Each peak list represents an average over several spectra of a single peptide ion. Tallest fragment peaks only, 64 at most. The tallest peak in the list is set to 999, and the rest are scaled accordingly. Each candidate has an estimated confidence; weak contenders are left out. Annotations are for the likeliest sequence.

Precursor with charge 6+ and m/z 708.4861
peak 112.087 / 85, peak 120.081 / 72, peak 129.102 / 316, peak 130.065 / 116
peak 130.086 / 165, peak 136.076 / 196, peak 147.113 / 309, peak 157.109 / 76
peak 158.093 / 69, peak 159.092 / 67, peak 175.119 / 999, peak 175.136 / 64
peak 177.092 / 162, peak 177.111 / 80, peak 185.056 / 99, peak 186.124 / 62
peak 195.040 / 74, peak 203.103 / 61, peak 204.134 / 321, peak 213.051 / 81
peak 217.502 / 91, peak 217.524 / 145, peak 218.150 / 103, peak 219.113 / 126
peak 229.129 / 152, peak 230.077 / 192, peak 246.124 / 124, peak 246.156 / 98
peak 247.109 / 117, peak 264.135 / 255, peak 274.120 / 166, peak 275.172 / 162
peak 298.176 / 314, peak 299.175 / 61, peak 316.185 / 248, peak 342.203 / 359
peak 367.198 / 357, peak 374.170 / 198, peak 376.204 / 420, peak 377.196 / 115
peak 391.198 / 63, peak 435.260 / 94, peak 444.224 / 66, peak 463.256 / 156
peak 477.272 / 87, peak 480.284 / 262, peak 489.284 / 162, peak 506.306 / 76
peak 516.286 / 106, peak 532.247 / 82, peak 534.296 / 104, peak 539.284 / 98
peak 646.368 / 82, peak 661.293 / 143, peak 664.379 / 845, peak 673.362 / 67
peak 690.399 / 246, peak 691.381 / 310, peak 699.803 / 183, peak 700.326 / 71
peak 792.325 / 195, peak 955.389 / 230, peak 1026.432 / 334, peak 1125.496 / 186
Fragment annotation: 175.119 is y1 | 532.247 is y4 | 661.293 is y5 | 792.325 is y6 | 955.389 is y7 | 1026.432 is y8 | 1125.496 is y9 | 157.109 is y1-18 | 158.093 is y1-17 | 699.803 is y11-18^2 | 391.198 is b8-17^2 | 299.175 is int. LGAG | 112.087 is immonium R-17 | 120.081 is immonium F | 136.076 is immonium Y
What it could be:
  Q[Gln->pyro-Glu]M[Oxidation]LGAGKIN[Deamidated]EFFDQPTQGYQDGFEKQYVAYMEQNDR, probability 0.60

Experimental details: Material from Escherichia coli was analysed. Fragmentation: HCD.